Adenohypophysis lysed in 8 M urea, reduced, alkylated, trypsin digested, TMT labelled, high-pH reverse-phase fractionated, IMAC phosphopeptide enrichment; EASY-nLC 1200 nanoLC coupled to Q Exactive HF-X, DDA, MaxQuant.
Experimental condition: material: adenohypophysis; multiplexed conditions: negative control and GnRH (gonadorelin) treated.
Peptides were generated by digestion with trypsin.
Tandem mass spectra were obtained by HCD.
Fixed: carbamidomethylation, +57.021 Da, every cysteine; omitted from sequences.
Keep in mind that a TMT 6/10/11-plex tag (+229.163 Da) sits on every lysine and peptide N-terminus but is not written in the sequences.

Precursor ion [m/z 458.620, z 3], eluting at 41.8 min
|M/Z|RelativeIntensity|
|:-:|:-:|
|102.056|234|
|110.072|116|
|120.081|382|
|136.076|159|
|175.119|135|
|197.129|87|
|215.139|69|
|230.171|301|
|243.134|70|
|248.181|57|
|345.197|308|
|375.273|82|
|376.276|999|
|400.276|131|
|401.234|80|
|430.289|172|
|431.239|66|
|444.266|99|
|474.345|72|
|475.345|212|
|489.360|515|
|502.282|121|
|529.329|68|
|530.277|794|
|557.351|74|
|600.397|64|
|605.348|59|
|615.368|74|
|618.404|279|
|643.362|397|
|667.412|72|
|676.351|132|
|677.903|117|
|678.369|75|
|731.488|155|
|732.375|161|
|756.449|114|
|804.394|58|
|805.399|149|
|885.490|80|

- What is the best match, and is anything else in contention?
  GNEILELK
Chance of being right: 99%

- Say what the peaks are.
  y1 (376.276) | y2 (489.360) | y3 (618.404) | y4 (731.488) | b2 (401.234) | b3 (530.277) | b4 (643.362) | b5 (756.449) | b6 (885.490) | y3-H2O (600.397) | a3 (502.282) | a4 (615.368) | internal EI-CO (215.139) | internal EI (243.134) | immonium E (102.056) | whole tag (230.171)